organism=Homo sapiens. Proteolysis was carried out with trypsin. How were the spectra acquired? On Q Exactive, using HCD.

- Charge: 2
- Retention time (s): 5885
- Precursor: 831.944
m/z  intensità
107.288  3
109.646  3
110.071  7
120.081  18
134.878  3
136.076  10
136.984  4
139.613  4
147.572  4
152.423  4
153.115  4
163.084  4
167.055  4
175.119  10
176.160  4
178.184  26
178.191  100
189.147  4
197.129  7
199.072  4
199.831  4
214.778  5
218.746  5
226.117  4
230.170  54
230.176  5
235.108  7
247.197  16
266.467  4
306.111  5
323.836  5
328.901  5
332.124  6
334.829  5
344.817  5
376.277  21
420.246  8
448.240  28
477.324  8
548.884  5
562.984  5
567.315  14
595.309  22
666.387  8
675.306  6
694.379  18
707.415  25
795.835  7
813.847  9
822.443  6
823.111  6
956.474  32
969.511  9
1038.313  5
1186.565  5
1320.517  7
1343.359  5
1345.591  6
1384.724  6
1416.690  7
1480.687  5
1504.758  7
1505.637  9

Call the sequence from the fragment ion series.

Neutral mass 1661.873 Da (precursor m/z 831.944, 2+).

y ladder, read from the C-terminal end, beginning with water plus a proton (19.018):
y1 376.277: +357.259 = K(+229.16)
y2 477.324: +101.047 = T
y4 707.415: +230.091 = tentatively E + T, or M + V, order unknown
y5 822.443: +115.028 = D
y6 969.511: +147.068 = F
From the last y ion to the whole peptide (MH+): 693.37 = a gap of unknown composition

b ions: N-terminus first, starting mass one proton (1.007):
b? 448.240: +447.233 = tentatively A + M(+15.99), or M + S, after taking off the terminal +229.16, order unknown
b? 595.309: +147.069 = F
b? 694.379: +99.070 = V
b? 956.474: +262.095 = tentatively D + F, or M + M, order unknown
b? 1186.565: +230.091 = tentatively E + T, or M + V, order unknown
Whole peptide (MH+, less water) minus the last b ion: 458.31 = tentatively K(+229.16) + T, order unknown

That gives [gap 447.233]FVFD[gap 230.091]TK[TMT6plex]; these steps do not settle the rest.

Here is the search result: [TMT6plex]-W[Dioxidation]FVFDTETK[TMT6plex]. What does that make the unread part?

[TMT6plex]-W[Dioxidation] weighs 447.232, for the gap of 447.233.
TE weighs 230.090, for the gap of 230.091.
Calculated mass 1661.871 Da; observed 1661.873 Da.

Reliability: strong, 90%
Annotated peaks:
120.081 imm(F)
230.170 cleaved tag
376.277 y1
420.246 a1
448.240 b1
477.324 y2
567.315 a2
595.309 b2
666.387 a3
694.379 b3
707.415 y4
822.443 y5
956.474 b5
969.511 y6
1186.565 b7